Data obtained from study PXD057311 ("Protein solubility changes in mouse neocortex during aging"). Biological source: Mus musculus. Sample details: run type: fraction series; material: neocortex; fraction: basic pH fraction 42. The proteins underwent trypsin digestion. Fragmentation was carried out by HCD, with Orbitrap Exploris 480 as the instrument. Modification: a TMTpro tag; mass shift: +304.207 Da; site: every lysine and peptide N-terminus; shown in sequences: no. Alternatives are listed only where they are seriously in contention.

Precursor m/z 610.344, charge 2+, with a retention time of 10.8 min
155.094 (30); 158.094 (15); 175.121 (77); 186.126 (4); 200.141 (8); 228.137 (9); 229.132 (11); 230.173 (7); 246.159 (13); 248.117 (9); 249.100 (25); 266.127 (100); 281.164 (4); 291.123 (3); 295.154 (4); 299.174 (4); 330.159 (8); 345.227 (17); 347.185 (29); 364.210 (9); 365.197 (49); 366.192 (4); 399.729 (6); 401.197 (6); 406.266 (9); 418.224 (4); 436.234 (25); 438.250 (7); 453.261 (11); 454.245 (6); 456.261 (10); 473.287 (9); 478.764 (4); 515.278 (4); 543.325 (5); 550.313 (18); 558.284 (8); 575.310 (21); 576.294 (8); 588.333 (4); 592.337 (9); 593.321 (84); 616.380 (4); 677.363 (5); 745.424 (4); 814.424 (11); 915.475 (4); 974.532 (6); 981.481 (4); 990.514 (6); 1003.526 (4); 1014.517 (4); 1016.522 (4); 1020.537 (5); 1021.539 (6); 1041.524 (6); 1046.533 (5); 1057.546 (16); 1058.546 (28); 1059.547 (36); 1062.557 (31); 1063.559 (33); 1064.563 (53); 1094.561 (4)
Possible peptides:
  THTTAASAR (98%)
PTMs: only the fixed ones
Molecular formula: C44[13C]7H87N15[15N]2O17
Monoisotopic mass: 1218.6641 Da
Share of listed intensity explained: 18%
Bond coverage: 5 of 8
From protein: Phenylalanine--tRNA ligase alpha subunit (Farsa, Q8C0C7)
Measured neutral mass: 1218.673 Da
Peak assignments: 175.121 = y1, 246.159 = y2, 677.363 = y7, 814.424 = y8, 406.266 = b1, 543.325 = b2, 745.424 = b4, 974.532 = b7, 158.094 = y1-NH3, 229.132 = y2-NH3, 364.210 = b4-H2O++, 399.729 = b5-H2O++, 478.764 = b7-H2O++, 616.380 = a3